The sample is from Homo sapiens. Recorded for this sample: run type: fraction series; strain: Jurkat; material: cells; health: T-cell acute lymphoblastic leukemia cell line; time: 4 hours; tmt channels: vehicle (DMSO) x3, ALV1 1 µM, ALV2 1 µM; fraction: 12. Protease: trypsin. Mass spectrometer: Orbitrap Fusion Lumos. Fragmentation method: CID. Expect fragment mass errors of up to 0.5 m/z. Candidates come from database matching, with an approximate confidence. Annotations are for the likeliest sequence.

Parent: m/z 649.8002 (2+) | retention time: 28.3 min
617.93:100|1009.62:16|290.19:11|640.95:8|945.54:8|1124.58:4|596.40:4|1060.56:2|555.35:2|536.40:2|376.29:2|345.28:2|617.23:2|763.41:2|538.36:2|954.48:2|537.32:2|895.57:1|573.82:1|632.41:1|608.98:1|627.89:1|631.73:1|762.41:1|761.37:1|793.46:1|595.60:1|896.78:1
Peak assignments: {"1009.62": "b7", "290.19": "y2", "640.95": "precursor-18^2+", "1124.58": "b8", "345.28": "b1", "793.46": "b5"}
Sequences that fit:
  [TMT6plex]-DMM[Oxidation]GLTDDR (tentative)
  [TMT6plex]-DM[Oxidation]MGLTDDR (tentative)
Protein: GTPase-activating protein and VPS9 domain-containing protein 1 (GAPVD1, Q14C86)
Location: 637-645
Taxon: Homo sapiens